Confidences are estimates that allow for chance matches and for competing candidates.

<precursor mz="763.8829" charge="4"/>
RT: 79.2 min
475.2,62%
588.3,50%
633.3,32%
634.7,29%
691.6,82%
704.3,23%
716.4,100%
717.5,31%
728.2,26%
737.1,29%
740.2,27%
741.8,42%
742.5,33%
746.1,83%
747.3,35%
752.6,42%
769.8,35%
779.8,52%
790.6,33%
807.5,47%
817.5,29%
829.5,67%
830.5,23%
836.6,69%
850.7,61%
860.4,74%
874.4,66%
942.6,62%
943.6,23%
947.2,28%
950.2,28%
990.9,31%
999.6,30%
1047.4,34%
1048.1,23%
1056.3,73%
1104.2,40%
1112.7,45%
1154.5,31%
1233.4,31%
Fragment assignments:
* 633.3 = y5
* 746.1 = y6 +I
* 817.5 = y7 +A
* 790.6 = b15++
* 1154.5 = b22++
* 747.3 = y6 13C
Peptide: NVQLSPELEEAAAQVQQEVTAAIEAEER (low)

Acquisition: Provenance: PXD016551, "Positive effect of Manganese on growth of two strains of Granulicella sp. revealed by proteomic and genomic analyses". Sample from Granulicella sp. The study tests how manganese, the trace element that best enhanced growth, changes the cytosolic proteome of two Acidobacteria strains (Granulicella sp. 5B5 and WH15) isolated from decaying wood. Cultures grown in PSYL5 medium with MnCl2 or without trace elements were harvested at day 4 in triplicate, and protein lanes were cut into gel slices for LC-MS/MS. Experimental condition: strain: WH15; genome: CP042596; material: cells (cytosolic protein extract); time: day 4 of growth; medium: PSYL5 medium. Digested with trypsin. Instrument: LTQ Orbitrap Velos, CID. Fragment tolerance: 0.5 m/z.